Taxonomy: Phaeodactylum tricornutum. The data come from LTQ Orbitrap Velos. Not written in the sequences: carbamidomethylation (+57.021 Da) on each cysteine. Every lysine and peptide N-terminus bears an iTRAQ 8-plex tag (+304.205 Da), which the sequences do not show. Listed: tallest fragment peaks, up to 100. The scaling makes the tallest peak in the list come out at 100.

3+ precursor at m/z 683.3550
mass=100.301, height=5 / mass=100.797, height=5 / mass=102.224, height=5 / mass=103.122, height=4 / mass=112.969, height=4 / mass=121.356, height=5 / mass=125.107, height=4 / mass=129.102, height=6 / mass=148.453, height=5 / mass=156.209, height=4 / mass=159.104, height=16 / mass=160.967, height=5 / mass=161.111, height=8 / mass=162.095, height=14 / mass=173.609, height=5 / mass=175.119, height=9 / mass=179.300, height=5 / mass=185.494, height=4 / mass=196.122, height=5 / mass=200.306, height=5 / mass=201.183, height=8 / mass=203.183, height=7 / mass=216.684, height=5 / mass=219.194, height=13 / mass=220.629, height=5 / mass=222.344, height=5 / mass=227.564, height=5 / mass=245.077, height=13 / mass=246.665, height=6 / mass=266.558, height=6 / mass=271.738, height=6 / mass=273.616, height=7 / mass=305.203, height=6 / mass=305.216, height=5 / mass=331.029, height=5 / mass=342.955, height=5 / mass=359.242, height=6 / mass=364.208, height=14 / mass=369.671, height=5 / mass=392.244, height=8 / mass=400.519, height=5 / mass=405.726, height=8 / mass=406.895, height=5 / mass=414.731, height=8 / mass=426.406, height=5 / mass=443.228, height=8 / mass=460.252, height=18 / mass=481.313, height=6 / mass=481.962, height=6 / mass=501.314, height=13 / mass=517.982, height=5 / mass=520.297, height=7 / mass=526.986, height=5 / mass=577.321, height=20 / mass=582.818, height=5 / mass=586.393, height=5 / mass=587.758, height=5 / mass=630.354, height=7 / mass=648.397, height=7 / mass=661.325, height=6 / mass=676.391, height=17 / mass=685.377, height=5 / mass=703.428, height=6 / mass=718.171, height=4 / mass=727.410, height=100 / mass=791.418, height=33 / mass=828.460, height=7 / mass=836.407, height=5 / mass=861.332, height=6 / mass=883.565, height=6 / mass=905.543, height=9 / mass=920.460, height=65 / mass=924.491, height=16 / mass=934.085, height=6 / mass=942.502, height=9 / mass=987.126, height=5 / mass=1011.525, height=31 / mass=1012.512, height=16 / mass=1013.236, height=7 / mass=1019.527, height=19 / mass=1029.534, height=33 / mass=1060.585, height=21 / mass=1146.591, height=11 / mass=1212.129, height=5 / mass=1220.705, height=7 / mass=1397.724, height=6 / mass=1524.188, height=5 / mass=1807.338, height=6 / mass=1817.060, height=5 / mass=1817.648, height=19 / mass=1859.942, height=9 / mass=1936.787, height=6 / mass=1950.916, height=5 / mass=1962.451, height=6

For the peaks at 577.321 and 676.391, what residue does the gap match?
The gap comes to 99.070. The residue that fits is valine (V), residue mass 99.068.

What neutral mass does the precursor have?
2047.043 Da, from (m/z − 1.00728) × 3.

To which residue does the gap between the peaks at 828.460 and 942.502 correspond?
They sit 114.042 apart, and that matches asparagine (N) (residue mass 114.043).

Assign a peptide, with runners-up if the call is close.
#1 SQGVDEVSNTPEAAALR, 99%

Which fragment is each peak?
y1 175.12 | internal DE 245.08 | cleaved tag 305.22 | y3 359.24 | y7++ 364.21 | b1 392.24 | y8-H2O++ 405.73 | y8++ 414.73 | y5 501.31 | b2 520.30 | b3 577.32 | y6 630.35 | a4 648.40 | b4 676.39 | y7 727.41 | b5 791.42 | y8 828.46 | b6 920.46 | y9-H2O 924.49 | y9 942.50 | y10-H2O 1011.53 | y10-NH3 1012.51 | b7 1019.53 | y10 1029.53